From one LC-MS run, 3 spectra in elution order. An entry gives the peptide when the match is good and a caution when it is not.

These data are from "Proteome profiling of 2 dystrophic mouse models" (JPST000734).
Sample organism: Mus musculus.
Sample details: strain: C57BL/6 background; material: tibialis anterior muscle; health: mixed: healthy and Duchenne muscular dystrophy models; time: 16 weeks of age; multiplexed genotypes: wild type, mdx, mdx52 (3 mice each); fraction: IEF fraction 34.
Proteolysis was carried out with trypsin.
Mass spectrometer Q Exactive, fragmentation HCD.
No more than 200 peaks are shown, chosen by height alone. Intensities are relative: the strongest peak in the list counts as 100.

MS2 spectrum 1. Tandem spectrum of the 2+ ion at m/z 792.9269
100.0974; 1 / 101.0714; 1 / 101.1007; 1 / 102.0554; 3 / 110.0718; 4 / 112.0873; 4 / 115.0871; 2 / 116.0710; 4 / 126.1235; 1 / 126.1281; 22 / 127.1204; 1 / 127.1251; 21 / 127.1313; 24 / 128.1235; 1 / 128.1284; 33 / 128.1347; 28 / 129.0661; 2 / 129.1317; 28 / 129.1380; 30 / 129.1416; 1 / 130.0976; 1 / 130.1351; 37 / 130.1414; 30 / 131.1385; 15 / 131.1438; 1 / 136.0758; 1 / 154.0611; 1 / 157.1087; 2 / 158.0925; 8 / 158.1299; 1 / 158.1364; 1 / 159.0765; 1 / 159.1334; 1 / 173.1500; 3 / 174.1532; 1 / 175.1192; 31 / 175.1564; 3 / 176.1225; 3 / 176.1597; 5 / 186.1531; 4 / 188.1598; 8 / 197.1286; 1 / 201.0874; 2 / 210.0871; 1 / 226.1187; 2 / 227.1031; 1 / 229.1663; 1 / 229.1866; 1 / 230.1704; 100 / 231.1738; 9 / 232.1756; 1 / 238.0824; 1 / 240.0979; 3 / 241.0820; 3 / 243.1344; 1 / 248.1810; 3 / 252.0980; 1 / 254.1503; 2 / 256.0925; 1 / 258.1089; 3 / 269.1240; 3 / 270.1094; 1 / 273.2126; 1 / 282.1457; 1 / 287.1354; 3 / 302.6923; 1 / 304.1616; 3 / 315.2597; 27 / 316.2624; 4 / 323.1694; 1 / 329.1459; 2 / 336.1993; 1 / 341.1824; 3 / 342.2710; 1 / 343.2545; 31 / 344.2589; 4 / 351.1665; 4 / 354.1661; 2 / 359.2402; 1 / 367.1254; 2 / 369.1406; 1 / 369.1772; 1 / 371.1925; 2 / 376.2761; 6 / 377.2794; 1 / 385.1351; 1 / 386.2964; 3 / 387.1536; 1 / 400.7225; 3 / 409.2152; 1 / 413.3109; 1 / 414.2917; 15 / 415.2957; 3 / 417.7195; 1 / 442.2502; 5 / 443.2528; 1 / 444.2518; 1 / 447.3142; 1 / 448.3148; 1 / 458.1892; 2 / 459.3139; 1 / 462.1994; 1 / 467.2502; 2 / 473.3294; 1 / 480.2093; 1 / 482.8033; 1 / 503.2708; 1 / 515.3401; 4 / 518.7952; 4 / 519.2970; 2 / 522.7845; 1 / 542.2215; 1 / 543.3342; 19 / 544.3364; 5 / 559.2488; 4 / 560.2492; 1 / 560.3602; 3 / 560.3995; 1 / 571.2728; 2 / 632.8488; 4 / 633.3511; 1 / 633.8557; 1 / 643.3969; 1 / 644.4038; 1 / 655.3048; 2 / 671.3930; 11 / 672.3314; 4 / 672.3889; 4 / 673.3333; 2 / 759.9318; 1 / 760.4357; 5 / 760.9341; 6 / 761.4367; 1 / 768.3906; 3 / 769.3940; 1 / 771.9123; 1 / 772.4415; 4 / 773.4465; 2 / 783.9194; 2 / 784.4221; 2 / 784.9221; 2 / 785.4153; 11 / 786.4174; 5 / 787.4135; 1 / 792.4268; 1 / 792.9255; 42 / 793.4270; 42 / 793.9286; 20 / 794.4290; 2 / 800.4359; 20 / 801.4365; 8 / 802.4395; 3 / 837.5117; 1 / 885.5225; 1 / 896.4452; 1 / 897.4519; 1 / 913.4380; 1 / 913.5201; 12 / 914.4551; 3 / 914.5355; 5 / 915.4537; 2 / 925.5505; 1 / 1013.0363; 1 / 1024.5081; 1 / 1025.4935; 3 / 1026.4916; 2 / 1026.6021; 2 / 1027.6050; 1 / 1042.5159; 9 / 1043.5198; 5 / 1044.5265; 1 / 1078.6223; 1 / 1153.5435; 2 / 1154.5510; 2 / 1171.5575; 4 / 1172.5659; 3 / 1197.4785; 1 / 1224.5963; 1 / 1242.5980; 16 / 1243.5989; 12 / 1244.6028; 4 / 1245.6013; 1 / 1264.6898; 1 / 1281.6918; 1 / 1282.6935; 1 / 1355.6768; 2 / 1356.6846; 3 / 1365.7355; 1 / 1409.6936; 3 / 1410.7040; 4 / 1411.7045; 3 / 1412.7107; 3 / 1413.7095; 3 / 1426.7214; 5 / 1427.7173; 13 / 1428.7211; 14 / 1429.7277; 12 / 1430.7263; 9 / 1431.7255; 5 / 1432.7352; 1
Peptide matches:
* (+229.16)-IAEQELLD(-18.01)ASER, medium, 65%
* (+229.16)-IAEQELLDAS(-18.01)ER, very low, 25%
Neutral mass: 1583.839 Da
Ion assignments (best match): 101.0714 (imm Q), 102.0554 (imm E), 112.0873 (imm R-NH3), 126.1235 (reporter), 126.1281 (reporter), 127.1204 (reporter), 127.1251 (reporter), 127.1313 (reporter), 128.1235 (reporter), 128.1284 (reporter), 128.1347 (reporter), 129.1317 (reporter), 129.1380 (reporter), 129.1416 (reporter), 130.1351 (reporter), 130.1414 (reporter), 131.1385 (reporter), 131.1438 (reporter), 157.1087 (y1-H2O), 158.0925 (y1-NH3), 159.0765 (int AS), 175.1192 (y1), 176.1225 (y1 13C), 201.0874 (int AE), 230.1704 (tag ion), 231.1738 (tag ion 13C), 232.1756 (tag ion 13C2), 238.0824 (int D(-18.01)AS-H2O), 240.0979 (int EQ-H2O), 243.1344 (int EL), 256.0925 (int D(-18.01)AS), 258.1089 (int EQ), 282.1457 (int LD(-18.01)A), 287.1354 (y2-NH3), 304.1616 (y2), 315.2597 (a1), 316.2624 (a1 13C), 329.1459 (int AEQ), 343.2545 (b1), 344.2589 (b1 13C), 369.1406 (int EQE-H2O), 369.1772 (int LD(-18.01)AS), 371.1925 (int QEL), 385.1351 (int D(-18.01)ASE), 386.2964 (a2), 387.1536 (int EQE), 414.2917 (b2), 415.2957 (b2 13C), 458.1892 (int AEQE), 515.3401 (a3), 542.2215 (y5-NH3), 543.3342 (b3), 544.3364 (b3 13C), 559.2488 (y5), 560.2492 (y5 13C), 643.3969 (a4), 655.3048 (y6-NH3), 671.3930 (b4), 672.3314 (y6), 673.3333 (y6 13C), 768.3906 (y7-NH3), 769.3940 (y7-NH3 13C), 772.4415 (a5), 773.4465 (a5 13C), 783.9194 (precursor-H2O++), 784.4221 (precursor-H2O++ 13C), 784.9221 (precursor-H2O++ 13C2), 785.4153 (y7), 786.4174 (y7 13C), 787.4135 (y7 13C2), 792.9255 (precursor++), 793.4270 (precursor++ 13C), 793.9286 (precursor++ 13C2), 794.4290 (precursor++ 13C3), 800.4359 (b5), 801.4365 (b5 13C), 802.4395 (b5 13C2), 885.5225 (a6), 896.4452 (y8-H2O), 913.5201 (b6), 914.4551 (y8), 915.4537 (y8 13C), 1024.5081 (y9-H2O), 1025.4935 (y9-NH3), 1026.4916 (y9-NH3 13C), 1026.6021 (b7), 1027.6050 (b7 13C), 1042.5159 (y9), 1043.5198 (y9 13C), 1044.5265 (y9 13C2), 1153.5435 (y10-H2O), 1154.5510 (y10-H2O 13C), 1171.5575 (y10), 1172.5659 (y10 13C), 1224.5963 (y11-H2O), 1242.5980 (y11), 1243.5989 (y11 13C), 1244.6028 (y11 13C2), 1245.6013 (y11 13C3), 1281.6918 (b10), 1282.6935 (b10 13C)

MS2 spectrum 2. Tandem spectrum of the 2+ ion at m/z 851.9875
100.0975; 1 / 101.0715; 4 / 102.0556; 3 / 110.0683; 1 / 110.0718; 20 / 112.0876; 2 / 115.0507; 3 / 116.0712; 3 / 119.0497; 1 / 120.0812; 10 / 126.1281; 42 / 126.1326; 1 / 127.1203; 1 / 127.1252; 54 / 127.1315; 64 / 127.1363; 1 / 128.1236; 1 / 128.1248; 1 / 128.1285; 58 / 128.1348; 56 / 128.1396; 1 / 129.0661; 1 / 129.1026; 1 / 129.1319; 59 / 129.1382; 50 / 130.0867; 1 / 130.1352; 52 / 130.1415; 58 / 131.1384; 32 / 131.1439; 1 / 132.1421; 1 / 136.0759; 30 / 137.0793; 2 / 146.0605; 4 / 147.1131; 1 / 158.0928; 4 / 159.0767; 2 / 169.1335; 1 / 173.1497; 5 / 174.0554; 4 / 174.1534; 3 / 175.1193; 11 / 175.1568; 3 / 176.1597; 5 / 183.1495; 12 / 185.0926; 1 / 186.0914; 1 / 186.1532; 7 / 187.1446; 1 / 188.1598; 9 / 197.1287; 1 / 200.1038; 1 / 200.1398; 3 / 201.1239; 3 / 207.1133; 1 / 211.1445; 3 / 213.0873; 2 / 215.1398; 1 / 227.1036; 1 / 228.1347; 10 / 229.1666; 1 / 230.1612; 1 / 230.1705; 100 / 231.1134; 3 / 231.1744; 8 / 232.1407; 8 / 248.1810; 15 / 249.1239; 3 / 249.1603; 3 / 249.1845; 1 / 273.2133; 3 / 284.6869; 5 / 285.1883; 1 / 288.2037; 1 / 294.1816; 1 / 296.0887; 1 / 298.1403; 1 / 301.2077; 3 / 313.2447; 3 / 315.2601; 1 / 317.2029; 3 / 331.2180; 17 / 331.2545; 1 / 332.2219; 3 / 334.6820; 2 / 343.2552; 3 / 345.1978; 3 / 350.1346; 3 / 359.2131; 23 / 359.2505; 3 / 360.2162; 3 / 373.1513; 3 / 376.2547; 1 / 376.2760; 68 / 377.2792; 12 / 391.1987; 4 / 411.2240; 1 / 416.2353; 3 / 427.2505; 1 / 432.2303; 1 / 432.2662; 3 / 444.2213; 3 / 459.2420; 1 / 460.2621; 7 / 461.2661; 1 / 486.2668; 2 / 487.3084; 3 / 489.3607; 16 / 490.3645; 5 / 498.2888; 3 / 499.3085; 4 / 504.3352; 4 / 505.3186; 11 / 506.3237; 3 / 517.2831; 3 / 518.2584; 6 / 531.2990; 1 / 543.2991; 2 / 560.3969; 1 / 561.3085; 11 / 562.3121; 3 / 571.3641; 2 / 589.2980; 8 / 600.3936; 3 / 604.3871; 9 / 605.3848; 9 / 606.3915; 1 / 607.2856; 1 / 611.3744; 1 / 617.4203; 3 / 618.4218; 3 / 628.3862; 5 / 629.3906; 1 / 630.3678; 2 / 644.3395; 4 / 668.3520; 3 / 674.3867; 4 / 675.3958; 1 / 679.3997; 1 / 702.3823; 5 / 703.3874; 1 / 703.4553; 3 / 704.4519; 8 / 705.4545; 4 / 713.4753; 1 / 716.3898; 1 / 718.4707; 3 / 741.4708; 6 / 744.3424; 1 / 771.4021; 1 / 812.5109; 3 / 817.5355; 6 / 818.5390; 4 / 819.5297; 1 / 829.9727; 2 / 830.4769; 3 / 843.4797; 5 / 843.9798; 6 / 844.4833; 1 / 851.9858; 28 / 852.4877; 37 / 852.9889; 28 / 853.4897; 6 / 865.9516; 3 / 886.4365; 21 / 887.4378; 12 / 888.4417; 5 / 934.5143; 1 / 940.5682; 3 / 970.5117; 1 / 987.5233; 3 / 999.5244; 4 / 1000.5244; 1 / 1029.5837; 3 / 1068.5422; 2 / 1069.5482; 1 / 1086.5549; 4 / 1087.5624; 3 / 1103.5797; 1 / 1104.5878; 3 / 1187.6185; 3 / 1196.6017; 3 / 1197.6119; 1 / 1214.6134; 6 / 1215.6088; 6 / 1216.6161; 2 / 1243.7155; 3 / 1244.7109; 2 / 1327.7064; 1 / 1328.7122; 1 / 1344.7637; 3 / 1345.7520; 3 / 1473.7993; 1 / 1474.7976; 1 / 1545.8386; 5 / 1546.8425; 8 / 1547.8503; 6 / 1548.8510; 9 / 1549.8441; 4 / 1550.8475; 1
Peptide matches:
* (+229.16)-ETTLD(-18.01)DISQIK(+229.16), low, 45%
* (+229.16)-ETTLDD(-18.01)ISQIK(+229.16), low, 40%
Neutral mass: 1701.960 Da
Ion assignments (best match): 101.0715 (imm Q), 102.0556 (imm E), 126.1281 (reporter), 126.1326 (reporter), 127.1203 (reporter), 127.1252 (reporter), 127.1315 (reporter), 127.1363 (reporter), 128.1236 (reporter), 128.1248 (reporter), 128.1285 (reporter), 128.1348 (reporter), 128.1396 (reporter), 129.1319 (reporter), 129.1382 (reporter), 130.1352 (reporter), 130.1415 (reporter), 131.1384 (reporter), 131.1439 (reporter), 132.1421 (reporter 13C), 230.1705 (tag ion), 231.1744 (tag ion 13C), 331.2180 (a1), 332.2219 (a1 13C), 359.2131 (b1), 359.2505 (y1-NH3), 360.2162 (b1 13C), 376.2760 (y1), 377.2792 (y1 13C), 432.2662 (a2), 460.2621 (b2), 461.2661 (b2 13C), 489.3607 (y2), 490.3645 (y2 13C), 543.2991 (b3-H2O), 561.3085 (b3), 562.3121 (b3 13C), 600.3936 (y3-NH3), 617.4203 (y3), 674.3867 (b4), 675.3958 (b4 13C), 704.4519 (y4), 705.4545 (y4 13C), 817.5355 (y5), 818.5390 (y5 13C), 843.4797 (precursor-NH3++), 843.9798 (precursor-NH3++ 13C), 844.4833 (precursor-NH3++ 13C2), 851.9858 (precursor++), 852.4877 (precursor++ 13C), 852.9889 (precursor++ 13C2), 853.4897 (precursor++ 13C3), 886.4365 (b6), 887.4378 (b6 13C), 888.4417 (b6 13C2), 999.5244 (b7), 1000.5244 (b7 13C), 1029.5837 (y7), 1068.5422 (b8-H2O), 1069.5482 (b8-H2O 13C), 1086.5549 (b8), 1087.5624 (b8 13C), 1196.6017 (b9-H2O), 1197.6119 (b9-H2O 13C), 1214.6134 (b9), 1215.6088 (b9 13C), 1216.6161 (b9 13C2), 1243.7155 (y9), 1244.7109 (y9 13C), 1327.7064 (b10), 1328.7122 (b10 13C), 1344.7637 (y10)

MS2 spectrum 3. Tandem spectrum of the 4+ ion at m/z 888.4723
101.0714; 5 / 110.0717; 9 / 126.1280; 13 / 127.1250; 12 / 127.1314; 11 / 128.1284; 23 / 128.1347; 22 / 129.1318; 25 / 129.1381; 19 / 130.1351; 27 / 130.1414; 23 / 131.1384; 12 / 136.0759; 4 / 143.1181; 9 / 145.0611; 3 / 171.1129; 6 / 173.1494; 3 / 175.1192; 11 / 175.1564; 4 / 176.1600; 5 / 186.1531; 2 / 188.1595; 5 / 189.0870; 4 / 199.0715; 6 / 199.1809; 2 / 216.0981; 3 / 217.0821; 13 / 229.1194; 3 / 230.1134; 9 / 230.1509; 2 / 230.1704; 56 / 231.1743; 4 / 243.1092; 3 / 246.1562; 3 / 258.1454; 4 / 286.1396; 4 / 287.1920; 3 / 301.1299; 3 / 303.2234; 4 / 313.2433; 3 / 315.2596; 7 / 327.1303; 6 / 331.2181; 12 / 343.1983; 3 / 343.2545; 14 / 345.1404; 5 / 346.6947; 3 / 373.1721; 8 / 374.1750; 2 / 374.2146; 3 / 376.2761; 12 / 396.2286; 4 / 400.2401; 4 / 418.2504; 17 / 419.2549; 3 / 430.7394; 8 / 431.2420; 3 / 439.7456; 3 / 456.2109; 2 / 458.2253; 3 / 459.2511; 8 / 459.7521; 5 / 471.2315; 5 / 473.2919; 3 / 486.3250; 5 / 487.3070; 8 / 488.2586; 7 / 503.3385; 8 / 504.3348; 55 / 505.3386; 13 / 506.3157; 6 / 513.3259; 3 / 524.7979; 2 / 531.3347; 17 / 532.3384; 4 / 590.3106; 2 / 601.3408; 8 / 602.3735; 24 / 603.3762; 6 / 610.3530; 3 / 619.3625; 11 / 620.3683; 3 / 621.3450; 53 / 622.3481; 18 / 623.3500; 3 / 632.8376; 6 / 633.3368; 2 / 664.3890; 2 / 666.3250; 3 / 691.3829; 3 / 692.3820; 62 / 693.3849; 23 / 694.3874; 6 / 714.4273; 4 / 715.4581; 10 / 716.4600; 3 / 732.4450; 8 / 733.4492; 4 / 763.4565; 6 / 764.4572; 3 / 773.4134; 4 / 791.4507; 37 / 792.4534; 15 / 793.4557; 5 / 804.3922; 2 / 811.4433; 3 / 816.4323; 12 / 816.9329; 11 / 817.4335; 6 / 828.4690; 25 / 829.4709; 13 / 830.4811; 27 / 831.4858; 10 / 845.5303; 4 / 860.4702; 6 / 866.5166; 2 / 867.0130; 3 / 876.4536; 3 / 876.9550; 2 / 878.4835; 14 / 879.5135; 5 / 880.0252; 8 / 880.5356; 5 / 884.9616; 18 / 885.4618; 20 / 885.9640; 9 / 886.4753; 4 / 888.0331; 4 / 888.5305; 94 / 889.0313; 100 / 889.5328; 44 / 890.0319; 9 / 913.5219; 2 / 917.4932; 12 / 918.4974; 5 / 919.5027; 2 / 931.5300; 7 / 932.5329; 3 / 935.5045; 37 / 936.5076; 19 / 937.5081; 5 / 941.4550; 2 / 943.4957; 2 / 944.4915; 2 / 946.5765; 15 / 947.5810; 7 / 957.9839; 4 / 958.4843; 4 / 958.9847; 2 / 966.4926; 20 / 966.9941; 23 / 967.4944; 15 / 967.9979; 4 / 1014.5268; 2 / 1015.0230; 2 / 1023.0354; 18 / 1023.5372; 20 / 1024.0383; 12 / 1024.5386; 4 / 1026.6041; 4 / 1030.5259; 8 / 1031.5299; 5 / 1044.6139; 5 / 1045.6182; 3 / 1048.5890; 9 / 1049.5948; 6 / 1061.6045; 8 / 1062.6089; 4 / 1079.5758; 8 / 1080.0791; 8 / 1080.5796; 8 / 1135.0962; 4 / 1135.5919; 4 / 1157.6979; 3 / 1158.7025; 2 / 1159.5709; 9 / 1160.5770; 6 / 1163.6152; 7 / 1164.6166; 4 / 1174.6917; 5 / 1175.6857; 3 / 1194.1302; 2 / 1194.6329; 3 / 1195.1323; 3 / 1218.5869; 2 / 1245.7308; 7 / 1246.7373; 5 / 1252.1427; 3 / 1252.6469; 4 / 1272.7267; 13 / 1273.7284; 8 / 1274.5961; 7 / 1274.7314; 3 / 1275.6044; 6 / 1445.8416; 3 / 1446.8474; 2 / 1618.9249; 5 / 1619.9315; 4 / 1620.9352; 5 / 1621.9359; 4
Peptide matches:
* (+229.16)-IYDAVSGIDTQIIYHK(+229.16)DESDNLLNQAR isolated at M+1, high, 98%
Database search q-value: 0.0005; Neutral mass: 3549.860 Da (M+1 peak); Residues the ladder does not order: T10-Q11
Ion assignments: 101.0714 (imm Q), 110.0717 (imm H), 126.1280 (reporter), 127.1250 (reporter), 127.1314 (reporter), 128.1284 (reporter), 128.1347 (reporter), 129.1318 (reporter), 129.1381 (reporter), 130.1351 (reporter), 130.1414 (reporter), 131.1384 (reporter), 136.0759 (imm Y), 143.1181 (int AV-CO), 145.0611 (int SG), 171.1129 (int AV), 175.1192 (y1), 189.0870 (int DT-CO), 199.0715 (int DT-H2O), 217.0821 (int DT), 229.1194 (int ID), 230.1134 (int TQ), 230.1704 (tag ion), 231.1743 (tag ion 13C), 243.1092 (int NQ), 246.1562 (y2), 258.1454 (int AVS), 286.1396 (int DAV), 301.1299 (int YH), 315.2596 (a1), 327.1303 (int DTQ-H2O), 343.1983 (int TQI), 343.2545 (b1), 345.1404 (int DTQ), 373.1721 (int DAVS), 374.1750 (int DAVS 13C), 374.2146 (y3), 458.2253 (int IDTQ), 471.2315 (y4-NH3), 473.2919 (int K(+229.16)D), 488.2586 (y4), 506.3157 (b2), 590.3106 (y13+++), 601.3408 (y5), 610.3530 (int HK(+229.16)D), 621.3450 (b3), 622.3481 (b3 13C), 623.3500 (b3 13C2), 664.3890 (a4), 692.3820 (b4), 693.3849 (b4 13C), 694.3874 (b4 13C2), 714.4273 (y6), 763.4565 (a5), 764.4572 (a5 13C), 773.4134 (int YHK(+229.16)D), 791.4507 (b5), 792.4534 (b5 13C), 793.4557 (b5 13C2), 811.4433 (y7-NH3), 816.4323 (y12++), 816.9329 (y12++ 13C), 817.4335 (y12++ 13C2), 828.4690 (y7), 829.4709 (y7 13C), 860.4702 (b6-H2O), 876.4536 (y13-NH3++), 876.9550 (y13-NH3++ 13C), 878.4835 (b6), 884.9616 (y13++), 885.4618 (y13++ 13C), 885.9640 (y13++ 13C2), 917.4932 (b7-H2O), 918.4974 (b7-H2O 13C), 919.5027 (b7-H2O 13C2), 935.5045 (b7), 936.5076 (b7 13C), 937.5081 (b7 13C2), 943.4957 (y8), 944.4915 (y8 13C), 957.9839 (y14-NH3++), 958.4843 (y14-NH3++ 13C), 958.9847 (y14-NH3++ 13C2), 966.4926 (y14++), 966.9941 (y14++ 13C), 967.4944 (y14++ 13C2), 967.9979 (y14++ 13C3), 1014.5268 (y15-NH3++), 1015.0230 (y15-NH3++ 13C), 1023.0354 (y15++), 1023.5372 (y15++ 13C), 1024.0383 (y15++ 13C2), 1024.5386 (y15++ 13C3), 1030.5259 (y9), 1031.5299 (y9 13C), 1048.5890 (b8), 1049.5948 (b8 13C), 1079.5758 (y16++), 1080.0791 (y16++ 13C), 1080.5796 (y16++ 13C2), 1135.0962 (y17-NH3++), 1135.5919 (y17-NH3++ 13C), 1159.5709 (y10), 1160.5770 (y10 13C), 1163.6152 (b9), 1164.6166 (b9 13C), 1194.1302 (y18++), 1194.6329 (y18++ 13C), 1195.1323 (y18++ 13C2), 1274.5961 (y11), 1275.6044 (y11 13C)